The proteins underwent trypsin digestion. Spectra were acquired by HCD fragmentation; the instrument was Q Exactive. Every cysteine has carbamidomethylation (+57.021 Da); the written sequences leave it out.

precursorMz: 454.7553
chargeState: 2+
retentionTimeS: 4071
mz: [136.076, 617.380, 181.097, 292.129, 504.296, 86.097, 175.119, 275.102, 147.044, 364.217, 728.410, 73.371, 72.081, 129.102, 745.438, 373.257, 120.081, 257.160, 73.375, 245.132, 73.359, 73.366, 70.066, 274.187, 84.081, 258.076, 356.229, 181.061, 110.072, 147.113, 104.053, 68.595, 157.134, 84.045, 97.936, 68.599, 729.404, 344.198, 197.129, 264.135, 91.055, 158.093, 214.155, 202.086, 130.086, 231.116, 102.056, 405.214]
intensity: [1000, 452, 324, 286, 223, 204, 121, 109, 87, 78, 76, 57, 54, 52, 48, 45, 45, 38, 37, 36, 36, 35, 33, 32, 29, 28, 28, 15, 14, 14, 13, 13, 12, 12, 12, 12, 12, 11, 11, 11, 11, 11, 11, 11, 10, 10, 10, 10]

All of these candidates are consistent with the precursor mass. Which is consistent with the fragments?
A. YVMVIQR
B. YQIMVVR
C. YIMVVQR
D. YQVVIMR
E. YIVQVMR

Candidate B: YQIMVVR.

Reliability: high, 99%
Marked peaks:
Imm-V	72.081
Imm-Q-NH3	84.045
Imm-L/I	86.097
Imm-M	104.053
Imm-Y	136.076
y1-NH3	158.093
y1	175.119
MV internal	231.116
IM internal	245.132
y2-NH3	257.160
a2	264.135
y2	274.187
b2-NH3	275.102
b2	292.129
IMV internal	344.198
y3-NH3	356.229
y3	373.257
b3	405.214
y4	504.296
y5	617.380
y6-NH3	728.410
y6	745.438